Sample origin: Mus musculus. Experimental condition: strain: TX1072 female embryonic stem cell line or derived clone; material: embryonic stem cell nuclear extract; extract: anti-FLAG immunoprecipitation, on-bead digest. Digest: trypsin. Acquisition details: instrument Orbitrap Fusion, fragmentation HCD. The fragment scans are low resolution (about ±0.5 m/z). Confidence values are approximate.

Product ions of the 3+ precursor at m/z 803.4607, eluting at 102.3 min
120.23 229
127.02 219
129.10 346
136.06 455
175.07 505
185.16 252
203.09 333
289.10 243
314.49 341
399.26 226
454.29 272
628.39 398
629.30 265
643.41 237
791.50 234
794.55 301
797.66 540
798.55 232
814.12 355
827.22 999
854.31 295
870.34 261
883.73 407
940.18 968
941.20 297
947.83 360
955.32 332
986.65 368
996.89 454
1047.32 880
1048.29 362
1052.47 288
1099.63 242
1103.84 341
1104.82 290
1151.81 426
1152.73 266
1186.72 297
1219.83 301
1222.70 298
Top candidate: AMLTLGDIPHHAPVLLAWALLR 90%
Elemental formula: C113H182N30O26S
Backbone bonds with an ion: 9 of 21
Protein match: Nucleoporin NUP188 (Nup188, Q6ZQH8)
Protein positions: 309-330
Order not shown by the fragments: A1-M2, G6-D7, I8-H11, P13-V14, L15-L21
Identified fragments:
mz,ion
940.18,y17++
1047.32,y19++
175.07,y1
996.89,y18++
1151.81,y10
1103.84,y20++
203.09,b2
955.32,y8
1222.70,y11
1186.72,b11
854.31,y15++
1052.47,b20-H2O++ or b20-NH3++
454.29,y4-H2O or y12+++
1152.73,y10 isotope
185.16,b2-H2O
399.26,b4-H2O